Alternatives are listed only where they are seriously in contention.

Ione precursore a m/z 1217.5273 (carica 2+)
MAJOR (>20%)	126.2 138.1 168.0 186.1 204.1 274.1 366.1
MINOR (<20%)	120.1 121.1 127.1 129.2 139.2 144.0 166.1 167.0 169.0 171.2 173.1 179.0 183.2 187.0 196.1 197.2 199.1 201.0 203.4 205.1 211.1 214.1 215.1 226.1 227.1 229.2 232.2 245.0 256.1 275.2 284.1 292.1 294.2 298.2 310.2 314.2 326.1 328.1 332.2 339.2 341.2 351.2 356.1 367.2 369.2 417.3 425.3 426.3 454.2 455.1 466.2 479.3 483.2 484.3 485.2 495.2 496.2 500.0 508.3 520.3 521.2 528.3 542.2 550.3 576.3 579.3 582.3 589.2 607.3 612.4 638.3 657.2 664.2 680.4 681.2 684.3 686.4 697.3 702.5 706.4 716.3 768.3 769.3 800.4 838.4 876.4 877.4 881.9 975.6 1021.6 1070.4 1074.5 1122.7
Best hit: no peptide assigned
Neutral mass: 2433.040 Da

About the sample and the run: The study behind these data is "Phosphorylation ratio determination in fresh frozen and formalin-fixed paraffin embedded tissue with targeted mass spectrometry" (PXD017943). The specimen is from Homo sapiens. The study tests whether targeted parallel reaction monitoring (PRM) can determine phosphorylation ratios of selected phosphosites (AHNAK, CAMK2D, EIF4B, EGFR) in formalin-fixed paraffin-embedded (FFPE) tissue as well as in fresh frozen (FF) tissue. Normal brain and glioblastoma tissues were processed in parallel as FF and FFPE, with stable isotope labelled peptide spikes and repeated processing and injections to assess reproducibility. Conditions of this sample: material: fresh frozen brain tissue; clinical group: normal brain. The experiment used Orbitrap Fusion Lumos as its mass spectrometer. Fragment masses are of low resolution, good to about 0.5 m/z.